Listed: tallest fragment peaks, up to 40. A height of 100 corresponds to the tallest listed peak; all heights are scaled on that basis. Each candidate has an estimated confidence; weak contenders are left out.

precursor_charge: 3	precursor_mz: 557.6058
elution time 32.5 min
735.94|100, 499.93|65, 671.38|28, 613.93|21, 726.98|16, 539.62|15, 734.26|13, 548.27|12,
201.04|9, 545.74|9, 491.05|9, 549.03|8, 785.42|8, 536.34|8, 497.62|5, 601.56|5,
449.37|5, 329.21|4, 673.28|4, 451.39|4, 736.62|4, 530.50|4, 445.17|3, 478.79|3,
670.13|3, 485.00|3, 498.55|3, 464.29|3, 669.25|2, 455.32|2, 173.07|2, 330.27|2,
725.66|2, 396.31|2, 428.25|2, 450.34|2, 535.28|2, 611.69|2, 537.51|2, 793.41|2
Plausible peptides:
1. AEEDIDPNSVHSVPR[+6.0201] (99%)
Elemental formula: C63[13C]6H109N21O27
Error: -2.8 ppm
Bonds covered: 7 of 14
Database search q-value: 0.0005
Source protein: Fibulin-2 (Fbln2, P37889)
Protein positions: 407-421
Precursor neutral mass: 1669.796 Da
Fragment matches:
* 735.94 = y13^2
* 499.93 = y9^2
* 671.38 = y12^2
* 613.93 = y11^2
* 726.98 = y13-H2O^2
* 548.27 = y10-H2O^2
* 201.04 = b2
* 491.05 = y13^3 or y9-H2O^2
* 601.56 = y5
* 673.28 = b6
* 451.39 = y8^2
* 445.17 = b4
* 464.29 = y4
* 173.07 = a2

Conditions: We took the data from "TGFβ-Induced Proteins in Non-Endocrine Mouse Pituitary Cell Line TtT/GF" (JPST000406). The material is from Mus musculus. Recorded for this sample: strain: TtT/GF; material: cultured cells; silac mix: vehicle (light) and TGFβ (heavy); fraction: fraction 2. Cleaved with trypsin. Spectra from LTQ Orbitrap. Fragment m/z values are accurate only to about 0.5.